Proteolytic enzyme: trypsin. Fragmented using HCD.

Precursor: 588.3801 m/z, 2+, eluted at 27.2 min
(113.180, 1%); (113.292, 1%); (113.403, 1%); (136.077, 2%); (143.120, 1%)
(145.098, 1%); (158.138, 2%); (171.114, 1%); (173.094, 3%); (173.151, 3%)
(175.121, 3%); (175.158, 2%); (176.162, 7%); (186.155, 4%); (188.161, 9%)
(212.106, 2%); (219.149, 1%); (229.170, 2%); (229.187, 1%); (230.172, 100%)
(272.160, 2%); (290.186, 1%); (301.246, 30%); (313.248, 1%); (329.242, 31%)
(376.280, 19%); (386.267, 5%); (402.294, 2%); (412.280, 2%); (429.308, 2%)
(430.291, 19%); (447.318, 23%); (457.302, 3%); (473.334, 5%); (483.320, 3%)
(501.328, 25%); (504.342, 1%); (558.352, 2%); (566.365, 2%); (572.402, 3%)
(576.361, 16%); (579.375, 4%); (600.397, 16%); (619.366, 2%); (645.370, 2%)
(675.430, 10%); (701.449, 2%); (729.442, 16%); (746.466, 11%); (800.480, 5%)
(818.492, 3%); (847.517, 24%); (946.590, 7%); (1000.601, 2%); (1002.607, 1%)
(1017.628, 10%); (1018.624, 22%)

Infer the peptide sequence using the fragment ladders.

The precursor's neutral mass is 1174.746 Da, given m/z 588.3801 and charge 2+.

Beginning at water plus a proton (19.018), read the y ions from the C-terminus:
y1 376.280: +357.262 = K(+229.16)
y2 447.318: +71.038 = A
y3 576.361: +129.043 = E
y4 675.430: +99.069 = V
y5 746.466: +71.036 = A
y6 847.517: +101.051 = T
From the last y ion up to MH+: 328.24 = V with the terminal +229.16

b ladder as read from the N-terminus, with a proton (1.007) as the base:
b1 329.242: +328.235 = V with the terminal +229.16
b2 430.291: +101.049 = T
b3 501.328: +71.037 = A
b4 600.397: +99.069 = V
b5 729.442: +129.045 = E
b6 800.480: +71.038 = A
MH+ - H2O - last b ion: 357.26 = K(+229.16)

Calculated mass 1174.733 Da; matched peptide [+229.1629]-VTAVEAK[+229.1629].

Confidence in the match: very high, 99%
Labelled peaks:
143.120,AV-CO internal
145.098,TA-CO internal
171.114,AV internal
173.094,TA internal
230.172,cleaved tag
301.246,a1
329.242,b1
376.280,y1
402.294,a2
412.280,b2-H2O
429.308,y2-H2O
430.291,b2
447.318,y2
473.334,a3
483.320,b3-H2O
501.328,b3
558.352,y3-H2O
572.402,a4
576.361,y3
579.375,precursor-H2O++
600.397,b4
675.430,y4
701.449,a5
729.442,b5
746.466,y5
800.480,b6
847.517,y6